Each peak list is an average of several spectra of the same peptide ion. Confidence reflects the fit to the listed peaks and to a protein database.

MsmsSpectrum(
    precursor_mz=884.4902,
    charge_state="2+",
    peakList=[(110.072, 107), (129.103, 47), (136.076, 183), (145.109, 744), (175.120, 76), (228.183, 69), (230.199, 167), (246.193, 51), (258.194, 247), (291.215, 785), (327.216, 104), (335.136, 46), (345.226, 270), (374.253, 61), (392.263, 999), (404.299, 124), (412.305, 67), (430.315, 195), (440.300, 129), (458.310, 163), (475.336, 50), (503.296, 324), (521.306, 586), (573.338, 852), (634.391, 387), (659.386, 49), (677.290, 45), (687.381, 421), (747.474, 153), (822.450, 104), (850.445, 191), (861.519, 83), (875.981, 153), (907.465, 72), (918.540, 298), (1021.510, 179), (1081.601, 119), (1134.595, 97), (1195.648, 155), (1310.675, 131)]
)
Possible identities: {"[iTRAQ4plex]-LSIDNYGNLIETK[iTRAQ4plex]": "99%"}
Mods: an iTRAQ 4-plex tag on the N-terminus and an iTRAQ 4-plex tag on K13
Elemental formula: C73[13C]6H130N18[15N]2O25
Calculated mass: 1766.9658 Da
Order not shown by the fragments: none
Matched peaks: 291.215 y1 | 392.263 y2 | 521.306 y3 | 634.391 y4 | 747.474 y5 | 861.519 y6 | 918.540 y7 | 1081.601 y8 | 1195.648 y9 | 1310.675 y10 | 258.194 b1 | 345.226 b2 | 458.310 b3 | 573.338 b4 | 687.381 b5 | 850.445 b6 | 907.465 b7 | 1021.510 b8 | 1134.595 b9 | 374.253 y2-H2O | 503.296 y3-H2O | 327.216 b2-H2O | 440.300 b3-H2O | 230.199 a1 | 430.315 a3 | 659.386 a5 | 822.450 a6 | 875.981 parent-NH3^2 | 335.136 int(NYG) | 136.076 imm Y | 145.109 whole tag

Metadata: Source organism: Plasmodium falciparum. Fragmentation was carried out by HCD.